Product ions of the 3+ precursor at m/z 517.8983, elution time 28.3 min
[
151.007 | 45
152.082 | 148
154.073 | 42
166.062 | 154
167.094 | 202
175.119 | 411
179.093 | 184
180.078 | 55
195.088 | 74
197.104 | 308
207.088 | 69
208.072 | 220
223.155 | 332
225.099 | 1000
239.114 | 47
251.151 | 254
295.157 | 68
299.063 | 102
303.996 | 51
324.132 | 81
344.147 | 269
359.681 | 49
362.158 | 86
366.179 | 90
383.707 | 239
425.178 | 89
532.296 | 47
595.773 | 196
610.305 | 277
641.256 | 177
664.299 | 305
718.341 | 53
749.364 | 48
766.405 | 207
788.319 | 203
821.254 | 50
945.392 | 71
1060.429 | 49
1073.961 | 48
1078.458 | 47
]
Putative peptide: SHHLDEDEERER, probability 90%
PTMs: none
Elemental formula: C61H94N22O26
Share of listed intensity explained: 55%
Bonds covered: 5 of 11
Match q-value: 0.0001
Species: Homo sapiens
Observed mass: 1550.673 Da
Order not shown by the fragments: S1-H2, L4-D7, E9-E11
Marked peaks:
175.119	y1
197.104	a2
207.088	b2-H2O
223.155	HL-CO internal
225.099	b2
251.151	HL internal
295.157	y4²⁺
344.147	b3-H2O
359.681	y5²⁺
362.158	b3
366.179	HLD internal
595.773	y9²⁺
664.299	y10²⁺
945.392	y7-NH3
1060.429	y8-NH3

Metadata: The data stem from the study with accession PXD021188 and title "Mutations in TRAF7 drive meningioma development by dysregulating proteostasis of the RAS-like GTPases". The sample originates from Homo sapiens. The study asks how loss of the E3 ubiquitin ligase TRAF7, mutated in meningioma, rewires the proteome of primary meningeal cells. These shotgun proteome runs likely compare TRAF7 knockdown (shTRAF7) with GFP control knockdown (shGFP), in triplicate. Sample conditions: material: primary meningeal cells; extract: tryptic digest, total proteome. The peptides result from digestion with trypsin. Instrument of acquisition: Q Exactive HF.